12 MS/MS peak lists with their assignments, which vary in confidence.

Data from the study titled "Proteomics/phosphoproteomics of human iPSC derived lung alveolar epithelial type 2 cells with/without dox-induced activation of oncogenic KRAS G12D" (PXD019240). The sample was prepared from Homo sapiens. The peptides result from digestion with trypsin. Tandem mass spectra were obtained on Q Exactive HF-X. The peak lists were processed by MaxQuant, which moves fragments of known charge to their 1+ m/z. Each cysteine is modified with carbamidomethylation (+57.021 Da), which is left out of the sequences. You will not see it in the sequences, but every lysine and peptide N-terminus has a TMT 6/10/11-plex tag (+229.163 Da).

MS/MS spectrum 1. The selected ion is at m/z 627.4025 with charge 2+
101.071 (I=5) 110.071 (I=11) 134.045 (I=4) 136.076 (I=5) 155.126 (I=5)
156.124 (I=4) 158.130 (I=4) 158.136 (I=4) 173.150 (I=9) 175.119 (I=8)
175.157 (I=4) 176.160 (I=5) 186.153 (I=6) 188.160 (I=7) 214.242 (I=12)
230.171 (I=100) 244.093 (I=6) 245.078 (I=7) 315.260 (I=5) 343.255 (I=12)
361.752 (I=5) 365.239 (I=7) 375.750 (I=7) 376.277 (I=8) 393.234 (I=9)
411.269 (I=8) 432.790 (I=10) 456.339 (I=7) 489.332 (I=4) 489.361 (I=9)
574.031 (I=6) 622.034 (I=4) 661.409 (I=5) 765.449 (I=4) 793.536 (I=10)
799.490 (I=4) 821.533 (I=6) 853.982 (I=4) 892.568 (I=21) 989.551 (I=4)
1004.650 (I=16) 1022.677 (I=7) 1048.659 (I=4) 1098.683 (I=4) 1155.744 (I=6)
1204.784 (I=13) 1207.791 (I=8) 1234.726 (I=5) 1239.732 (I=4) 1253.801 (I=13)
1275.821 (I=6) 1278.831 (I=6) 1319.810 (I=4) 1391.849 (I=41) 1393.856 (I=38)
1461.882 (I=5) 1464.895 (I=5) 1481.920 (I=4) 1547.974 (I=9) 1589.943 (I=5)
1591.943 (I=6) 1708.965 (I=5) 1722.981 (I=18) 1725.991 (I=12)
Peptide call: LLHGDIK - 0.30 or LIHGDIK - 0.30 or IIHGDIK - 0.30
I/L variants: identical fragment masses.
What each peak is for the first candidate: 110.071: Imm-H, 230.171: whole tag, 315.260: a1, 343.255: b1, 376.277: y1, 456.339: b2, 489.361: y2, 661.409: y4, 765.449: b5, 1253.801: p

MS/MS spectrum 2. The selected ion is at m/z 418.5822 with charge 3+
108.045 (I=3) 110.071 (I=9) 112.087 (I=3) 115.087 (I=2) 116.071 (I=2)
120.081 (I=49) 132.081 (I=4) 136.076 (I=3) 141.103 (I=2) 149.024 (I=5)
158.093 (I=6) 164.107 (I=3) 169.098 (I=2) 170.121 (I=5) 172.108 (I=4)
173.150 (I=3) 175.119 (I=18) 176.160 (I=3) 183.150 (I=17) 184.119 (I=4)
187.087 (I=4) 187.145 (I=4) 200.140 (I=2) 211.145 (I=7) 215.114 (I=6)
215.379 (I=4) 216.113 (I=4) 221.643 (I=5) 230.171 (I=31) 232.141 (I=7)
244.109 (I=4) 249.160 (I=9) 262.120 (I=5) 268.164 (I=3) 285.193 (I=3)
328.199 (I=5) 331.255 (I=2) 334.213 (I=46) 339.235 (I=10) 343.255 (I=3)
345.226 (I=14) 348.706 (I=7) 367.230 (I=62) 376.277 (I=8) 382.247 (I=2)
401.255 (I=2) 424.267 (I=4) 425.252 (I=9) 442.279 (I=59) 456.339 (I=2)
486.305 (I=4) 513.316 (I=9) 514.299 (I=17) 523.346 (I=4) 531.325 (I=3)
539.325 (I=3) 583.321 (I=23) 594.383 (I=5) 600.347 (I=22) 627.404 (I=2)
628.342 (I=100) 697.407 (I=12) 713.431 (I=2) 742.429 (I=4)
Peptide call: HFNLAPLGR - 0.99
What each peak is: 110.071: Imm-H, 112.087: Imm-R-17, 120.081: Imm-F, 141.103: int. AP-28, 158.093: y1-17, 169.098: int. AP, 175.119: y1, 183.150: int. PL-28, 184.119: b1^2+, 211.145: int. PL, 215.114: y2-17, 221.643: y4^2+, 230.171: whole tag, 232.141: y2, 262.120: int. FN, 268.164: int. PLG, 328.199: y3-17, 339.235: a1, 345.226: y3, 367.230: b1, 424.267: y4-18, 425.252: y4-17, 442.279: y4, 486.305: a2, 513.316: y5, 514.299: b2, 600.347: a3, 628.342: b3

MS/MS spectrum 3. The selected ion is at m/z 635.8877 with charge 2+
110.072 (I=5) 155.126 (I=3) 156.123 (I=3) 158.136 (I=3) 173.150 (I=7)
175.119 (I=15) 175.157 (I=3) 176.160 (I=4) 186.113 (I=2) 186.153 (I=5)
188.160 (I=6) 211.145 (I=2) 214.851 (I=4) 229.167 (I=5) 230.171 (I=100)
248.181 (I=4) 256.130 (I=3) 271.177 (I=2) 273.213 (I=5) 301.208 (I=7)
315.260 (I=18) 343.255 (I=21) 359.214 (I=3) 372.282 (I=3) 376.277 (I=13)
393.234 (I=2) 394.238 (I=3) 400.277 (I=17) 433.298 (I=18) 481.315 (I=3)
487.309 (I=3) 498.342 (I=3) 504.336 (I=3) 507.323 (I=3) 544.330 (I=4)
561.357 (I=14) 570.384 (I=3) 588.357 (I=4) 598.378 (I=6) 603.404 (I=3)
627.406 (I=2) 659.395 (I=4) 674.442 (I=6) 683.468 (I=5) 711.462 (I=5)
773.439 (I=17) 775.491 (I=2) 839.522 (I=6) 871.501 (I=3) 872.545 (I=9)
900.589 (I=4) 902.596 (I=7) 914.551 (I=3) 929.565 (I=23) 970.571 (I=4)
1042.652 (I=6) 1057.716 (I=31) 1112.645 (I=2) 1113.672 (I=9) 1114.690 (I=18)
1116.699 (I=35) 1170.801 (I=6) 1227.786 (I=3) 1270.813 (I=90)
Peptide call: AVSTANPLLR - 0.90
What each peak is: 175.119: y1, 230.171: whole tag, 271.177: y2-17, 273.213: a1, 301.208: b1, 372.282: a2, 400.277: b2, 481.315: y4-17, 487.309: b3, 498.342: y4, 588.357: b4, 659.395: b5, 773.439: b6, 871.501: y8, 970.571: y9

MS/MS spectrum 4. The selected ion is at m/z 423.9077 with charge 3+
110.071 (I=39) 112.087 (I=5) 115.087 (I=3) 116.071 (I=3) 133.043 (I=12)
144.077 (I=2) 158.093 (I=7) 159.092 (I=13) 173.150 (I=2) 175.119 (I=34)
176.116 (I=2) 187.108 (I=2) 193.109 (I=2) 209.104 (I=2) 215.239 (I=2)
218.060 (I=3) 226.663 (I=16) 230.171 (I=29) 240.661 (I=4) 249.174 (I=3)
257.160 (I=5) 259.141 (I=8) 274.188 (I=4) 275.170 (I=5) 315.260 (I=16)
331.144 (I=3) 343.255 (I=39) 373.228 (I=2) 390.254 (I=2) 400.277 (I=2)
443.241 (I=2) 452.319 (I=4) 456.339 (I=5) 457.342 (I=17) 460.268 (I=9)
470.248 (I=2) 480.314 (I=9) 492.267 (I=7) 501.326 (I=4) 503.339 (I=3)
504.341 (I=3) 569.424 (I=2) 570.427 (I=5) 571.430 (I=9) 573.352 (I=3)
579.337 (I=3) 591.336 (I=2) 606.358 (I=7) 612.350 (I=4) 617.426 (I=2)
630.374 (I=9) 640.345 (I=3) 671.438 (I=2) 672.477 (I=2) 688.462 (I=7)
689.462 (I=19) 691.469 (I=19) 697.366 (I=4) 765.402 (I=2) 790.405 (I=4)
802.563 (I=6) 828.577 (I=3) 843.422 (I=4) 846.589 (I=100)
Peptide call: LHCGLWVR - 0.99
What each peak is: 110.071: Imm-H, 112.087: Imm-R-17, 133.043: Imm-C(cam), 158.093: y1-17, 159.092: Imm-W, 175.119: y1, 230.171: whole tag, 240.661: b2^2+, 257.160: y2-17, 274.188: y2, 315.260: a1, 331.144: int. CGL, 343.255: b1, 443.241: y3-17, 452.319: a2, 460.268: y3, 480.314: b2, 573.352: y4, 612.350: a3, 630.374: y5, 640.345: b3, 697.366: b4, 790.405: y6

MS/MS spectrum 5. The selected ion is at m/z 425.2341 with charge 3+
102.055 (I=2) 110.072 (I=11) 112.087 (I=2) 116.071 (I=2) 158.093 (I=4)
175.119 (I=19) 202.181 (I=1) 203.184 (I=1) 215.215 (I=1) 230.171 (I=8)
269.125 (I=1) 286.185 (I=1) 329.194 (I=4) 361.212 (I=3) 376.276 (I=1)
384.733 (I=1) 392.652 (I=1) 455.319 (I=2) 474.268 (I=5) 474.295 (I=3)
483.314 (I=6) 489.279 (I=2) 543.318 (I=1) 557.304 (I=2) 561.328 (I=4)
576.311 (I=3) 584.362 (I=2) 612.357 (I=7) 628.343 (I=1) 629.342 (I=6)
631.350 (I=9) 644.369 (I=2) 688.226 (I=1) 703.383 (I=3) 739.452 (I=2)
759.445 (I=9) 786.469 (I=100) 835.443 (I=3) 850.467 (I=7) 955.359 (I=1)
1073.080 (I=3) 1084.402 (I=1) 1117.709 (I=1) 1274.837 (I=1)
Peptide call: MLSHSSGAVR - 0.99
What each peak is: 110.072: Imm-H, 112.087: Imm-R-17, 158.093: y1-17, 175.119: y1, 230.171: whole tag, 361.212: b1, 474.295: b2, 489.279: y5, 543.318: b3-18, 561.328: b3, 576.311: y6

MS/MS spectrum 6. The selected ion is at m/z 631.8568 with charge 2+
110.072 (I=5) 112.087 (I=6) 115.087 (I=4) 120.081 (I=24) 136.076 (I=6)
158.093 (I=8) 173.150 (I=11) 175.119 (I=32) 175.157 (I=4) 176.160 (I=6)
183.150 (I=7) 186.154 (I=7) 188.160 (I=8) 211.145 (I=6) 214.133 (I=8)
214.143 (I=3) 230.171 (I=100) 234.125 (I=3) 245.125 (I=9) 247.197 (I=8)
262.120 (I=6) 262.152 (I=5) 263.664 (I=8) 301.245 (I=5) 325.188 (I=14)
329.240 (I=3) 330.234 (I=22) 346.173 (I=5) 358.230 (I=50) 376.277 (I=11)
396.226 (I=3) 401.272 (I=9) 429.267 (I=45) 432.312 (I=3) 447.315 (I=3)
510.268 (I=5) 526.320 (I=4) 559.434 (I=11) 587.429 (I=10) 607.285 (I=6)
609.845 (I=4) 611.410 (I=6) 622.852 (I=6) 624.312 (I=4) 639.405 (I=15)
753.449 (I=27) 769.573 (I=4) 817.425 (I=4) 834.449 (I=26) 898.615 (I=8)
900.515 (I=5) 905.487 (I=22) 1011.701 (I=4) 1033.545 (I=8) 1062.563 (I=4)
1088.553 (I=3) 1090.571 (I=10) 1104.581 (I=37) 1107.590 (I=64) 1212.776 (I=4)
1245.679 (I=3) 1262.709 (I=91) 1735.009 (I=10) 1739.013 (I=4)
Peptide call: QAPINFTSR - 0.99
What each peak is: 112.087: Imm-R-17, 120.081: Imm-F, 158.093: y1-17, 175.119: y1, 230.171: whole tag, 245.125: y2-17, 262.152: y2, 325.188: int. PIN, 330.234: a1, 346.173: y3-17, 358.230: b1, 396.226: int. APIN, 401.272: a2, 429.267: b2, 510.268: y4, 526.320: b3, 607.285: y5-17, 611.410: a4, 622.852: p-18^2+, 624.312: y5, 639.405: b4, 753.449: b5, 817.425: y7-17, 834.449: y7, 900.515: b6, 905.487: y8, 1262.709: p

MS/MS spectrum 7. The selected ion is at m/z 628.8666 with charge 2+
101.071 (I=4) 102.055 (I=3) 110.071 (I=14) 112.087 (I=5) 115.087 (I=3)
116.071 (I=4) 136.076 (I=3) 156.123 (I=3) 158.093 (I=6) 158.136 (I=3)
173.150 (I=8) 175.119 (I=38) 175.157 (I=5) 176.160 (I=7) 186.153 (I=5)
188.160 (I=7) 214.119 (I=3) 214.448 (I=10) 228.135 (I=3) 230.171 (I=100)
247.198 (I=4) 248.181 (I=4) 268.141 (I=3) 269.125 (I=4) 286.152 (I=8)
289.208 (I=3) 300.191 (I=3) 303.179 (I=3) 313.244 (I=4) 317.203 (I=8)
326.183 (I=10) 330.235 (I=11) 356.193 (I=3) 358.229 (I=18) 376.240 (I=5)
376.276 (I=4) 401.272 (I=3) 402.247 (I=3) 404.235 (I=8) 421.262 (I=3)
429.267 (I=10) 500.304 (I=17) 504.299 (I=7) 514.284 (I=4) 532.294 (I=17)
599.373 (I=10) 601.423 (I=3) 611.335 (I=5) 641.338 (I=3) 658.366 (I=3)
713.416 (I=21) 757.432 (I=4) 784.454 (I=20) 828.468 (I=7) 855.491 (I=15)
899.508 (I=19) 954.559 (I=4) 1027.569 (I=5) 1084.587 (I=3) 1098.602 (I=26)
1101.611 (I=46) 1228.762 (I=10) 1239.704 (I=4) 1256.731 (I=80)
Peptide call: QAAVNAAVQR - 0.99
What each peak is: 101.071: Imm-Q, 112.087: Imm-R-17, 158.093: y1-17, 175.119: y1, 230.171: whole tag, 286.152: y2-17, 303.179: y2, 330.235: a1, 356.193: int. AAVN, 358.229: b1, 401.272: a2, 402.247: y3, 429.267: b2, 500.304: b3, 599.373: b4, 641.338: y6-17, 658.366: y6, 713.416: b5, 757.432: y7, 784.454: b6, 828.468: y8, 855.491: b7, 899.508: y9, 954.559: b8, 1256.731: p

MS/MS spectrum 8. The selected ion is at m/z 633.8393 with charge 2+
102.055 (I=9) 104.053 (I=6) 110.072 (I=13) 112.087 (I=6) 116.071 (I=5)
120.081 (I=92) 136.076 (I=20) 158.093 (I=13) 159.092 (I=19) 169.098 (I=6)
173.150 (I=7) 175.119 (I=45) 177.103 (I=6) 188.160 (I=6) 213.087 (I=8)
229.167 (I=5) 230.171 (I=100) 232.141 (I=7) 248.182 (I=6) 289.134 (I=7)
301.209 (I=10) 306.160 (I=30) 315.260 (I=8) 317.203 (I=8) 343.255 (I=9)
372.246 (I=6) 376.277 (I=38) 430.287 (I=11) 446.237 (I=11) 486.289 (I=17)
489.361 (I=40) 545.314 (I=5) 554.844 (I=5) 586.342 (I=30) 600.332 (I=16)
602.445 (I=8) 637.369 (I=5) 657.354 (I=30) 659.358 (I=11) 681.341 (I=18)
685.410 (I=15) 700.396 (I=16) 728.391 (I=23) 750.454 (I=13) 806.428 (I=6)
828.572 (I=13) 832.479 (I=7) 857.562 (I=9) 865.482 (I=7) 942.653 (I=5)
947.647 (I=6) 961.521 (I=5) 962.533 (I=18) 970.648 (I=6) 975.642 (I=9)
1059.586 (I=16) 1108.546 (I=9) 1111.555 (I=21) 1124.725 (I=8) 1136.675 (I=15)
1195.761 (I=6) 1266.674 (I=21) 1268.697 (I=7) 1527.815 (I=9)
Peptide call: LQDVFEMR - 0.99
What each peak is: 102.055: Imm-E, 104.053: Imm-M, 112.087: Imm-R-17, 120.081: Imm-F, 158.093: y1-17, 175.119: y1, 230.171: whole tag, 289.134: y2-17, 306.160: y2, 315.260: a1, 343.255: b1, 586.342: b3, 681.341: y5, 685.410: b4, 832.479: b5, 961.521: b6, 1266.674: p

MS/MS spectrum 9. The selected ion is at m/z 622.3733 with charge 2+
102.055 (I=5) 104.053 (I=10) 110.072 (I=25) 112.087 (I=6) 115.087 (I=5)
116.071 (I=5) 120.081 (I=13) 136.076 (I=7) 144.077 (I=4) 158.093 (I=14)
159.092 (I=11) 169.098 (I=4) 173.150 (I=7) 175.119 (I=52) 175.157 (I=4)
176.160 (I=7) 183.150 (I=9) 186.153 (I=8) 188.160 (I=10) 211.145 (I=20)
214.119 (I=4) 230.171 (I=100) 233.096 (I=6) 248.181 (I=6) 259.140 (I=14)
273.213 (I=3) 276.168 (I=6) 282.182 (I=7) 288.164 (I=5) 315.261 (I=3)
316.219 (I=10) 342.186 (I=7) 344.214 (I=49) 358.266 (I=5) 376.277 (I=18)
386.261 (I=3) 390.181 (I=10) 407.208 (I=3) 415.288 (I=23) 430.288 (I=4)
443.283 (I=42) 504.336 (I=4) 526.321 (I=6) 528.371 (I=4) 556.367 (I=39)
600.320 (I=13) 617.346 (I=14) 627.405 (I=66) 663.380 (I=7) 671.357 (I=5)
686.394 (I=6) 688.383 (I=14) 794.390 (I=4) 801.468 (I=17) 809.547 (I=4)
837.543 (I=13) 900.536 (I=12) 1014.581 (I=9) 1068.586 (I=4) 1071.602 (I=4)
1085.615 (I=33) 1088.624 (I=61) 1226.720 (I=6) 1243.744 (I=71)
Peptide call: NVIAPLMTR - 0.99
What each peak is: 104.053: Imm-M, 112.087: Imm-R-17, 158.093: y1-17, 169.098: int. AP, 175.119: y1, 183.150: int. PL-28, 211.145: int. PL, 230.171: whole tag, 233.096: int. MT, 259.140: y2-17, 276.168: y2, 282.182: int. IAP, 316.219: a1, 342.186: int. PLM, 344.214: b1, 390.181: y3-17, 407.208: y3, 415.288: a2, 443.283: b2, 528.371: a3, 556.367: b3, 600.320: y5-17, 617.346: y5, 627.405: b4, 671.357: y6-17, 688.383: y6, 801.468: y7, 809.547: a6, 837.543: b6, 900.536: y8, 1243.744: p

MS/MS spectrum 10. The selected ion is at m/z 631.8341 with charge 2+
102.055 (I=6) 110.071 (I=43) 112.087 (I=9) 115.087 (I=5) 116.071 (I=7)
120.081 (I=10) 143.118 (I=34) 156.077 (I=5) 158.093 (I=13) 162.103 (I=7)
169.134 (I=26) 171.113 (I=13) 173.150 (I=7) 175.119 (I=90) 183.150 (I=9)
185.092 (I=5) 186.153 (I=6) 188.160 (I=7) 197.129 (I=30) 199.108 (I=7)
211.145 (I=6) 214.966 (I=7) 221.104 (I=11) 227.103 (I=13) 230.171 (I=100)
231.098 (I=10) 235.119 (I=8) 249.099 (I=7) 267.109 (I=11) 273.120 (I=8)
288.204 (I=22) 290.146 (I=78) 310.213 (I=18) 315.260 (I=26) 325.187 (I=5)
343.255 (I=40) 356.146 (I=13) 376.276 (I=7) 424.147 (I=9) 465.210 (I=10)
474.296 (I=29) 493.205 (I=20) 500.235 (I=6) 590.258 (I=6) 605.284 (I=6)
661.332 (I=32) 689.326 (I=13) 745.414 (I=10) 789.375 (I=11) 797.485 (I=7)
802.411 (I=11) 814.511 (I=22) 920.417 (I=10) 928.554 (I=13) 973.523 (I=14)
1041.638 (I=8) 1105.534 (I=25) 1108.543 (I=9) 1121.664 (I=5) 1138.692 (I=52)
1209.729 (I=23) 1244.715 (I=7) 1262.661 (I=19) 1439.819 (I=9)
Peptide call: IMPSSLDDR - 0.99
What each peak is: 112.087: Imm-R-17, 158.093: y1-17, 175.119: y1, 230.171: whole tag, 273.120: y2-17, 290.146: y2, 315.260: a1, 343.255: b1, 474.296: b2, 500.235: int. PSSLD, 605.284: y5, 745.414: b5, 789.375: y7, 920.417: y8, 973.523: b7, 1262.661: p

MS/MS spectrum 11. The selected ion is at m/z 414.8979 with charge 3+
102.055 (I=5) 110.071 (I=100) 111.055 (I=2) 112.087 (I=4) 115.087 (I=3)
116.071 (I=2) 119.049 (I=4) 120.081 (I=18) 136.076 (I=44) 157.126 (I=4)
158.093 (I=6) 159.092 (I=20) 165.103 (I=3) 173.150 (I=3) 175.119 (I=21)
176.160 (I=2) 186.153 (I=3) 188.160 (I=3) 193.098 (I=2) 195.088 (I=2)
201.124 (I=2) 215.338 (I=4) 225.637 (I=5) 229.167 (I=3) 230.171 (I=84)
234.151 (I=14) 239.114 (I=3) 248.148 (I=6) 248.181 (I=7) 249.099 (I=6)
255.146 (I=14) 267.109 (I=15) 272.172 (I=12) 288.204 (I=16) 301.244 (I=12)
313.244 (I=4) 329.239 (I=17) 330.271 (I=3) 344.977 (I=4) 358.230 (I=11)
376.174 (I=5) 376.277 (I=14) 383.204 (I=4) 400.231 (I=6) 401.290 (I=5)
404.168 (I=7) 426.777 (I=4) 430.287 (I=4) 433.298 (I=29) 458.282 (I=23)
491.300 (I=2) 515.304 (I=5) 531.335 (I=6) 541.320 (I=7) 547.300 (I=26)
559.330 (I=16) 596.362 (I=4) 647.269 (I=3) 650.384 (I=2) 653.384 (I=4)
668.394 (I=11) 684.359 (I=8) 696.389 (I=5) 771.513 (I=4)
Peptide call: VETHFQPR - 0.99
What each peak is: 102.055: Imm-E, 110.071: Imm-H, 112.087: Imm-R-17, 120.081: Imm-F, 158.093: y1-17, 175.119: y1, 230.171: whole tag, 239.114: int. TH, 255.146: y2-17, 272.172: y2, 301.244: a1, 329.239: b1, 383.204: y3-17, 400.231: y3, 430.287: a2, 458.282: b2, 531.335: a3, 541.320: b3-18, 547.300: y4, 559.330: b3, 668.394: a4, 684.359: y5, 696.389: b4

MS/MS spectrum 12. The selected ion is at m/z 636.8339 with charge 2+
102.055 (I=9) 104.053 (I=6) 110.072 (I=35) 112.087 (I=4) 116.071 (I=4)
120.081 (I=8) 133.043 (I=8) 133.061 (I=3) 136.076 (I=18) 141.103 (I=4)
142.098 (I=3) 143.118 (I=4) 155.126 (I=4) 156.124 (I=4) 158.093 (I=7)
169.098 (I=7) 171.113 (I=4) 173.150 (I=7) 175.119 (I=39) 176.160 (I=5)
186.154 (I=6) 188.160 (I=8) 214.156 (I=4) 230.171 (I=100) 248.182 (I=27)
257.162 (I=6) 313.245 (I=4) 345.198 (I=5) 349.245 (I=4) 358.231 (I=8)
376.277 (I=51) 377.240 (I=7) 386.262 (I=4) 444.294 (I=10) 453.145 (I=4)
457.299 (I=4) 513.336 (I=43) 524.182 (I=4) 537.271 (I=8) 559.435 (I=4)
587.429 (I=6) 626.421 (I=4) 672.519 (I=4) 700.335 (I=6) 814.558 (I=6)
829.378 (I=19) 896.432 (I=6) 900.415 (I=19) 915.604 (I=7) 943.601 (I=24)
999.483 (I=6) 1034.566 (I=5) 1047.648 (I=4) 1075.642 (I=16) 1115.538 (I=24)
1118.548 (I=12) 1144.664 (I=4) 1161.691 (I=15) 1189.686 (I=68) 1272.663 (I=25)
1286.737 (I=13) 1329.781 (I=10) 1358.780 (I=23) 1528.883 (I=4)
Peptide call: FCYEAVVR - 0.99
What each peak is: 102.055: Imm-E, 112.087: Imm-R-17, 120.081: Imm-F, 133.043: Imm-C(cam), 136.076: Imm-Y, 158.093: y1-17, 175.119: y1, 230.171: whole tag, 257.162: y2-17, 349.245: a1, 377.240: b1, 444.294: y4, 537.271: b2, 700.335: b3, 829.378: b4, 896.432: y7, 900.415: b5, 999.483: b6, 1272.663: p